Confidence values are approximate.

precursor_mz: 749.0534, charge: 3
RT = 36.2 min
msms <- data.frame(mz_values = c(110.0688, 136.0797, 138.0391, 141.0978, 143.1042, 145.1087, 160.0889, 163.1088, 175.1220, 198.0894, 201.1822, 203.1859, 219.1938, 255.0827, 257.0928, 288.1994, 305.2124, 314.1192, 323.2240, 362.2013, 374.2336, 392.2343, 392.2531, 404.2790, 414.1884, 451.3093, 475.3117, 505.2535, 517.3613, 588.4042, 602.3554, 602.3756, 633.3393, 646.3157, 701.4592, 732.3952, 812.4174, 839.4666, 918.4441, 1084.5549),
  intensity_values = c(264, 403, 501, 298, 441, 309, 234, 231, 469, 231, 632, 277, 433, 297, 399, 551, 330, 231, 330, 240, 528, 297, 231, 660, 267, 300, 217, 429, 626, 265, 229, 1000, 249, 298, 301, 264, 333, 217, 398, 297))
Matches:
1. [iTRAQ8plex]-SPLVSGASTGSGQYFVDLR - high, 90%
Modifications: an iTRAQ 8-plex tag on the N-terminus; Error: -13.8 ppm; Matched intensity: 23%; Neutral mass: 2244.138 Da
What each peak is:
| m/z | ion |
|---|---|
| 175.1220 | y1 |
| 288.1994 | y2 |
| 812.4174 | y6 |
| 1084.5549 | y9 |
| 602.3756 | b3 |
| 701.4592 | b4 |
| 305.2124 | cleaved tag |

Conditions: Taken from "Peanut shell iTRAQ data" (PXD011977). The biological source of the sample is Arachis hypogaea. Conditions of this sample: run type: fraction series; material: shell; extract: high-pH reversed-phase peptide fraction; itraq channels: mixed treatment conditions. Digestion: trypsin. Instrument of acquisition: TripleTOF 5600.